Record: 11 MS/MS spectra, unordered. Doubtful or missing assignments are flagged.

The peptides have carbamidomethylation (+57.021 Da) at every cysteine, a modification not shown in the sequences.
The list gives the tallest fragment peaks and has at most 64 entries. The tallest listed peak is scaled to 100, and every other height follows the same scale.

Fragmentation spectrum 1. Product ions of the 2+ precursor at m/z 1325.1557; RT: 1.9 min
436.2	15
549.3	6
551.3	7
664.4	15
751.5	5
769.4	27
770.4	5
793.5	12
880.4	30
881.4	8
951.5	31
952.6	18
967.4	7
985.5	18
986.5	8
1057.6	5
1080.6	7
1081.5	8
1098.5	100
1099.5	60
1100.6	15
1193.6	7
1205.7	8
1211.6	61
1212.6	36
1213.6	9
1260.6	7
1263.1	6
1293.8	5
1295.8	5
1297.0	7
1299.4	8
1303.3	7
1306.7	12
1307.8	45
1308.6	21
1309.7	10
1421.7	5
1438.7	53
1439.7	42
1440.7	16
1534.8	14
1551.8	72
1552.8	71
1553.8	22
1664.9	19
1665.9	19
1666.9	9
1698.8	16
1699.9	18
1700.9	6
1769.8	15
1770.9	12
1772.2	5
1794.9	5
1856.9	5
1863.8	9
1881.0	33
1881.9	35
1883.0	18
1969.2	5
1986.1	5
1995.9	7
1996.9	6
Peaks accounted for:
mz,ion
436.2,y3
549.3,b5-H2O
551.3,y4
664.4,y5
751.5,b7-H2O
769.4,b7
770.4,b7 iso1
793.5,y6
880.4,y7
881.4,y7 iso1
951.5,y8
952.6,y8 iso1
967.4,b9-H2O
985.5,b9
986.5,b9 iso1
1081.5,b10-NH3 or y9-NH3
1098.5,y9 or b10
1211.6,y10 or b11
1306.7,b12-H2O
1438.7,y12
1439.7,y12 iso1
1534.8,b14-NH3 or y13-NH3
1551.8,y13
1552.8,y13 iso1
1664.9,y14
1665.9,y14 iso1
1698.8,b15
1699.9,b15 iso1
1769.8,b16
1770.9,b16 iso1
1856.9,b17
1881.0,y16
1881.9,y16 iso1
1986.1,b18
1995.9,y17
1996.9,y17 iso1
Match: HINTTSDSEILLNIFASELDNFR
Conf.: almost certain, 99%

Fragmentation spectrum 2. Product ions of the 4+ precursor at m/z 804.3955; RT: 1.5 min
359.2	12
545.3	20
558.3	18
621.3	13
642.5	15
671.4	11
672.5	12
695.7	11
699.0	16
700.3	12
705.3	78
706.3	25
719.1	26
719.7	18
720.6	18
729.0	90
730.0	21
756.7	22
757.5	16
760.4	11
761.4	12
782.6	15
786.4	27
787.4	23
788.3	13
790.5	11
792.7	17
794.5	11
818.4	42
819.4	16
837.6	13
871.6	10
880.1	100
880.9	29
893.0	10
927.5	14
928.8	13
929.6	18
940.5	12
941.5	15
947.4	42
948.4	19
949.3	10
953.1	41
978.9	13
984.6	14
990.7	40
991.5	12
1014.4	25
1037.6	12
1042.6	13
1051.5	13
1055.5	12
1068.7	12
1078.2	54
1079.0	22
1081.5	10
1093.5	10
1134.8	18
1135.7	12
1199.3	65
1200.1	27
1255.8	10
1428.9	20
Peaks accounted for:
mz,ion
359.2,y3
545.3,y5
705.3,y6
706.3,y6 iso1
729.0,b13 2+
818.4,y7
819.4,y7 iso1
880.1,y16 2+
940.5,a9
947.4,y8
948.4,y8 iso1
1042.6,b19 2+
1078.2,b20 2+
1081.5,b10
1134.8,b21 2+
1199.3,b22 2+
1255.8,b23 2+
1428.9,b26 2+
Match: KLGVDIDNLLCSQPDTGEQALEICDALAR
Conf.: highly likely, 90%

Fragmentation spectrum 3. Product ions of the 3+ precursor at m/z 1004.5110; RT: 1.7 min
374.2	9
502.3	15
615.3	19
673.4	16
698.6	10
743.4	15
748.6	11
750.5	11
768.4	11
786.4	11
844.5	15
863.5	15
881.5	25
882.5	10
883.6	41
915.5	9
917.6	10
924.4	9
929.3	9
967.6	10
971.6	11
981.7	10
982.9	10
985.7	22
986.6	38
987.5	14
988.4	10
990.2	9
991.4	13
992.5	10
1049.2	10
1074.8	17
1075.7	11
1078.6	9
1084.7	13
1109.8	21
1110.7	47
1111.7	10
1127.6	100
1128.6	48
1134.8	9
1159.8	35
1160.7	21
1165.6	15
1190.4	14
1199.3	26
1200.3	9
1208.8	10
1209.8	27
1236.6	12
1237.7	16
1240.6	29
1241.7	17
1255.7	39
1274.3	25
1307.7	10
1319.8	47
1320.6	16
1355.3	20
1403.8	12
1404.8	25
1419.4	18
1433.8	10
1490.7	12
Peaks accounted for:
mz,ion
374.2,y3
502.3,y4
615.3,y5
743.4,y6
844.5,y7
915.5,y8
929.3,y25 3+
967.6,b18 2+
1049.2,b19 2+
1078.6,y9
1084.7,b20 2+
1199.3,b22 2+
1237.7,y22 2+
1255.7,b23 2+
1319.8,b24 2+
1355.3,b25 2+
1419.4,b26 2+
Match: LLVVIGPCSIHDLNAAMEYATQLQAQR
Conf.: highly likely, 90%

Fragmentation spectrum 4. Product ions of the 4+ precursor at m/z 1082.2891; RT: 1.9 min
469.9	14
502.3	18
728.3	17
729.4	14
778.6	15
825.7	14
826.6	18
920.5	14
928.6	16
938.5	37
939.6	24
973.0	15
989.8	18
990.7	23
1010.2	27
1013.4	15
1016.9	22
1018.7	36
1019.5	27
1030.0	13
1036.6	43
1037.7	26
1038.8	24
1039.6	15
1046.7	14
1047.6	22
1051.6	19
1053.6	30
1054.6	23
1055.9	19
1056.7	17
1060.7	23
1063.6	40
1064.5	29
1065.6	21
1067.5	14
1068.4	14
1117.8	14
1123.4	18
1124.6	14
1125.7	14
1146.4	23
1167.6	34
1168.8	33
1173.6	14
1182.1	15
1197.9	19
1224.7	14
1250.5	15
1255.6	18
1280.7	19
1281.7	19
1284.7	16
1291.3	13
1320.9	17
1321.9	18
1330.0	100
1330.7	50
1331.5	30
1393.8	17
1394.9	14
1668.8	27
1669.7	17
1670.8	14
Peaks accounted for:
mz,ion
469.9,y7 2+
728.3,y5
920.5,y7-H2O
938.5,y7
939.6,y7 iso1
1018.7,y17 2+
1036.6,b10
1037.7,b10 iso1
1053.6,y8
1054.6,y8 iso1
1125.7,y19 2+
1146.4,b22 2+
1167.6,y9
1182.1,y20 2+
1280.7,y10
1281.7,y10 iso1
1330.0,y23 2+
1393.8,y11
1394.9,y11 iso1
1668.8,b16
1669.7,b16 iso1
Match: LSLYTACGGISPAYTLPVVLDVGTNNQQLLNDPLYM(ox)GWR
Conf.: highly likely, 90%

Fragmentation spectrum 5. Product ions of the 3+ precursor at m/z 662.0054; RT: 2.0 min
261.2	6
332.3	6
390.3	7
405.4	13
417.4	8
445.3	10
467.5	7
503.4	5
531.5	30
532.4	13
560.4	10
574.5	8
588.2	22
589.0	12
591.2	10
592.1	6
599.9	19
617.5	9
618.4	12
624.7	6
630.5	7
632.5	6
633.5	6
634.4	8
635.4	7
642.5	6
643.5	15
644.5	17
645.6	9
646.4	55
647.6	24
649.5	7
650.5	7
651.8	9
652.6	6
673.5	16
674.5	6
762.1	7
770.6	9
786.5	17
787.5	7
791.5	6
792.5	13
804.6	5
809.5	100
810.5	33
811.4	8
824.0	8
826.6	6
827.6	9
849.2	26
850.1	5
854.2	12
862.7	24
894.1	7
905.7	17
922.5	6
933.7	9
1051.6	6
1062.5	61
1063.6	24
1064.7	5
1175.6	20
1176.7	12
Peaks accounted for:
mz,ion
261.2,b2
332.3,b3
405.4,y6 2+
417.4,y3 or a4
445.3,b4
467.5,b8 2+
531.5,y4 or b9 2+
560.4,b5
599.9,y9 2+
646.4,y5
647.6,y5 iso1
673.5,b6
674.5,b6 iso1
770.6,y12 2+
786.5,b7
787.5,b7 iso1
791.5,y6-H2O
792.5,y6-NH3
809.5,y6
810.5,y6 iso1
849.2,b14 2+
862.7,y14 2+
905.7,b15 2+
922.5,y7
933.7,b8
1051.6,y8
1062.5,b9
1063.6,b9 iso1
1175.6,b10
1176.7,b10 iso1
Match: LFALDLLM(ox)ELYDNEIR
Conf.: almost certain, 99%

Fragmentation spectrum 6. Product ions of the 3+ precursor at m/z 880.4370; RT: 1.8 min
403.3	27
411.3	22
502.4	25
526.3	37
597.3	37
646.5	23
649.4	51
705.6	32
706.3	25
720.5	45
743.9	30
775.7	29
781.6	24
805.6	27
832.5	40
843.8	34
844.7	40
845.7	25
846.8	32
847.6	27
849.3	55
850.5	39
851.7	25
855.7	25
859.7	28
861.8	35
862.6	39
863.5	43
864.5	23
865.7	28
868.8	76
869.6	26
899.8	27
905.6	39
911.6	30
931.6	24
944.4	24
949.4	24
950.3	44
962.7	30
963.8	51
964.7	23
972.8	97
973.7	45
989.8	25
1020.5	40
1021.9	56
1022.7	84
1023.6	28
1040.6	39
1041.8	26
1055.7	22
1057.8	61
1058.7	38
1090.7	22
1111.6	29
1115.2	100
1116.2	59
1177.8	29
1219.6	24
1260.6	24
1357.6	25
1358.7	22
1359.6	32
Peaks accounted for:
mz,ion
403.3,y3-NH3
411.3,b4
526.3,b5
597.3,b6
705.6,y18 3+
743.9,y19 3+
775.7,y13 2+
781.6,y20 3+
843.8,y14 2+ or y22 3+
905.6,y7
972.8,y16 2+
1020.5,y8
1021.9,y17 2+
1057.8,y18 2+
1090.7,b10
1115.2,y19 2+
1260.6,b12
1359.6,b13
Match: (pyro)-QDAIDAVEQHGIVFIDEIDKICK
Conf.: highly likely, 90%

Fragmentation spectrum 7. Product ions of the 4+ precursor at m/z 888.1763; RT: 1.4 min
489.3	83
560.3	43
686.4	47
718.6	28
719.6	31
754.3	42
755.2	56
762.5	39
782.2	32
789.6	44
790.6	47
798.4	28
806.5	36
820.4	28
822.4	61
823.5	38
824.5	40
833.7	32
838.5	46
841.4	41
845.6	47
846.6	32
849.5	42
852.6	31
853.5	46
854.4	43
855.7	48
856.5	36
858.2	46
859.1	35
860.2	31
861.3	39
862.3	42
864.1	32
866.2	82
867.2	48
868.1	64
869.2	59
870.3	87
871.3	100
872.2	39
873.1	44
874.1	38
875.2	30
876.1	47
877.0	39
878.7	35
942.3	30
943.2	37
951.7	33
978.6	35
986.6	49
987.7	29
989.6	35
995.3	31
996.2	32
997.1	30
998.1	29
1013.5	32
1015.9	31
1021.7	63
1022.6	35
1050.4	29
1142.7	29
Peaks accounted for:
mz,ion
489.3,y4
560.3,y5
798.4,y15 2+
822.4,y7
823.5,y7 iso1
833.7,b19 2+
986.6,y19 2+
1021.7,b23 2+
1050.4,y9 or b24 2+
1142.7,y24 2+
Match: LIVLGGPAM(ox)NIGLGGGAASSMASGQSDADLDFASVQR
Conf.: more likely than not, 75%
Other candidates: LIVLGGPAMNIGLGGGAASSM(ox)ASGQSDADLDFASVQR [less likely, 15%]

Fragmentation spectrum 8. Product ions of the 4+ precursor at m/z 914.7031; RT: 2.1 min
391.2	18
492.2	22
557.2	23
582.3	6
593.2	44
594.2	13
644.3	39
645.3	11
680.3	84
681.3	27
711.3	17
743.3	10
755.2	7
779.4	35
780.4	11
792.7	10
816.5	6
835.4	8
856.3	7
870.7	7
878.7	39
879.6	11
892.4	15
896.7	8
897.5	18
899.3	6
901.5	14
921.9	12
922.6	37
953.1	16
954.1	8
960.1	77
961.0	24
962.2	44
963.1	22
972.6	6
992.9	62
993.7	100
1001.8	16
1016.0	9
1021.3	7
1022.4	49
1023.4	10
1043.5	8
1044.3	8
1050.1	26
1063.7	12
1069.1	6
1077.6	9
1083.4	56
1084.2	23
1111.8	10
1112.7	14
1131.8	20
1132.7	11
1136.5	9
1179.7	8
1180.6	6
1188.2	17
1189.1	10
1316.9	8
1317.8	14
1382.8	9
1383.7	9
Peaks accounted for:
mz,ion
391.2,y3
492.2,y4
593.2,y5
594.2,y5 iso1
680.3,y6
681.3,y6 iso1
755.2,b14 2+
779.4,y7
780.4,y7 iso1
892.4,y8
901.5,a8
953.1,b18-H2O 2+
962.2,b18 2+
1131.8,b21 2+
1188.2,b22 2+
1382.8,b25 2+
Match: TLGCWPLTGAVESHAQTLPEIIEEMLVSTTSER
Conf.: highly likely, 90%

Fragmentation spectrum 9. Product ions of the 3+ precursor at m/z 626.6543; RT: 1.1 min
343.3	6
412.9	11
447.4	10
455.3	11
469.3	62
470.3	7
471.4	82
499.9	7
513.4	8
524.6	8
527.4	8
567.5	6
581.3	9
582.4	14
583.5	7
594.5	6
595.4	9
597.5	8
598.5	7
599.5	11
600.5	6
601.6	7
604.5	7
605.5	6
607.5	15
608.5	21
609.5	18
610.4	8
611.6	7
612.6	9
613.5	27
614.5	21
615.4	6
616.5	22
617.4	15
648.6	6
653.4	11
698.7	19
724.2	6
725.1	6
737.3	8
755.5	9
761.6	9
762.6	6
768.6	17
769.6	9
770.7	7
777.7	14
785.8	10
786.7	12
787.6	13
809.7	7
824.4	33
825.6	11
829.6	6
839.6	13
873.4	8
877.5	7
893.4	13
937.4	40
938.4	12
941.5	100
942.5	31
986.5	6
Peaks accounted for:
mz,ion
343.3,b4
412.9,b11 2+
469.3,b12 2+
471.4,y8 2+
527.4,y4
582.4,b7
583.5,b7 iso1
613.5,y12 2+
653.4,b8
725.1,b17 2+
768.6,y16 2+
787.6,y6
824.4,b11
825.6,b11 iso1
839.6,y18 2+
937.4,b12
938.4,b12 iso1
941.5,y8
942.5,y8 iso1
Match: AEAAPAAAGGGIPGM(ox)LPWPK
Conf.: highly likely, 90%

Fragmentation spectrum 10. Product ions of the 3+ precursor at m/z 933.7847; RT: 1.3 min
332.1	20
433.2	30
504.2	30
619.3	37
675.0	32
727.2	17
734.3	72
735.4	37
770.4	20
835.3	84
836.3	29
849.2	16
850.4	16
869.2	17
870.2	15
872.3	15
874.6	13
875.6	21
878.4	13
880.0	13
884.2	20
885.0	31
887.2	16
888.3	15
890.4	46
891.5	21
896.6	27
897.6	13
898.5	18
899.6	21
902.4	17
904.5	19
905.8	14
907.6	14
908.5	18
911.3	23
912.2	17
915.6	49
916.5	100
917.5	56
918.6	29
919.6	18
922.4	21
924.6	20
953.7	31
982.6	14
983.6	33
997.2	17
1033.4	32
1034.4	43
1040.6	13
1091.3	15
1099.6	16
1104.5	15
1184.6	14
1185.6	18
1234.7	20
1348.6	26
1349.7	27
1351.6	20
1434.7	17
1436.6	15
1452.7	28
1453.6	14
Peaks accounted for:
mz,ion
332.1,y3 or b3
433.2,y4
504.2,y5
727.2,b15 2+
734.3,b7
735.4,b7 iso1
849.2,b17 2+
878.4,b9
911.3,y18 2+
983.6,b20 2+
1033.4,y21 2+
1034.4,b21 2+
1234.7,y25 2+ or b25 2+
1351.6,b14
1452.7,b15
1453.6,b15 iso1
Match: M(ox)IAVTTTSGTGSEVTPFAVVTDNATGQK
Conf.: about even, 60%
Other candidates: none of these [about even, 40%]

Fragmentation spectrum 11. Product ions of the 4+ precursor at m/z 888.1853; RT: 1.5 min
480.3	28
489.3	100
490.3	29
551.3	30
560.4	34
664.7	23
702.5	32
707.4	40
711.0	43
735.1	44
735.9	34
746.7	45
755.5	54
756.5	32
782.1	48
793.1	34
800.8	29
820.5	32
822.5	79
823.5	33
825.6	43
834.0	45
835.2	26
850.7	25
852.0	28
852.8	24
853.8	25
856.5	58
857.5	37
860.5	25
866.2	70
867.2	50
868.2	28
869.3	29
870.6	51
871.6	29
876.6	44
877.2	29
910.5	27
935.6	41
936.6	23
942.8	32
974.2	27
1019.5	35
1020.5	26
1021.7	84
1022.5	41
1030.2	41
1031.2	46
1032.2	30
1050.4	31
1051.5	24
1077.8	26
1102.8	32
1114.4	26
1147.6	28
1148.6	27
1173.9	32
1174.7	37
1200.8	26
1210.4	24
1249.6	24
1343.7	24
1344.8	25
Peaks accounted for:
mz,ion
489.3,y4
490.3,y4 iso1
560.4,y5
707.4,y6
782.1,b18 2+
822.5,y7
823.5,y7 iso1
825.6,b19 2+
869.3,b20 2+
935.6,y8
936.6,y8 iso1
942.8,b21 2+
1021.7,b23 2+
1030.2,y20 2+
1050.4,b24 2+ or y9
1114.4,b25 2+
Match: LIVLGGPAMNIGLGGGAASSM(ox)ASGQSDADLDFASVQR
Conf.: highly likely, 90%

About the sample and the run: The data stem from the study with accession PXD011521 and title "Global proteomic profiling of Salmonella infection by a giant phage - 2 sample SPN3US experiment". The proteins underwent trypsin digestion. Instrument used: LTQ Orbitrap Velos. MS2 resolution: low (0.5 m/z tolerance).